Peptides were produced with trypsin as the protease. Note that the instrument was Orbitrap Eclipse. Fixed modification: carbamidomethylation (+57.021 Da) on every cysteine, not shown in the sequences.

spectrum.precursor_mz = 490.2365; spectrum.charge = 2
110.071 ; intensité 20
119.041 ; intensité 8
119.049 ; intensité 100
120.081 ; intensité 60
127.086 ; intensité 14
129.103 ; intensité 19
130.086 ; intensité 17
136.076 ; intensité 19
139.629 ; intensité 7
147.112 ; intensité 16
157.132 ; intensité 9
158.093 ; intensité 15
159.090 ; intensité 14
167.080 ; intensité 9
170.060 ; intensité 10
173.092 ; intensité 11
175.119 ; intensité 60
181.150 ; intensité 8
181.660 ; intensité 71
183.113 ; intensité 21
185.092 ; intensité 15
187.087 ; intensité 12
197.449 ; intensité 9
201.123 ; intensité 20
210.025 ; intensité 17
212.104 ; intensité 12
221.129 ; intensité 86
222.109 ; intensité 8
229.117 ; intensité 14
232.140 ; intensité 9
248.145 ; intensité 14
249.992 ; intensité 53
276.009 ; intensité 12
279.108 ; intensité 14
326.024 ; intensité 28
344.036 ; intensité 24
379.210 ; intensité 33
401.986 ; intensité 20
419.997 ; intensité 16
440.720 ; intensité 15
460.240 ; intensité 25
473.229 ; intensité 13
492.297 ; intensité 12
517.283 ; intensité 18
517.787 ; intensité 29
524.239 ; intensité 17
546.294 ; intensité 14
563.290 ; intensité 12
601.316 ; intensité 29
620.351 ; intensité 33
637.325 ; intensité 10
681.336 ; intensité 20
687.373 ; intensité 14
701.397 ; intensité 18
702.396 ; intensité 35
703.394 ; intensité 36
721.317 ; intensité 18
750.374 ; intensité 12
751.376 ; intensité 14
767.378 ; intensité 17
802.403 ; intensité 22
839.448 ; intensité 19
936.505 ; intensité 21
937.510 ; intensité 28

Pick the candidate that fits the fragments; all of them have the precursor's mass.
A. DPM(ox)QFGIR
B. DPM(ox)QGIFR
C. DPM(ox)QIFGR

Answer: C (DPM(ox)QIFGR).

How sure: confident, 99%
Assignments:
175.119: y1
232.140: y2
379.210: y3
492.297: y4
620.351: y5
767.378: y6
158.093: y1-NH3
185.092: a2
120.081: F immonium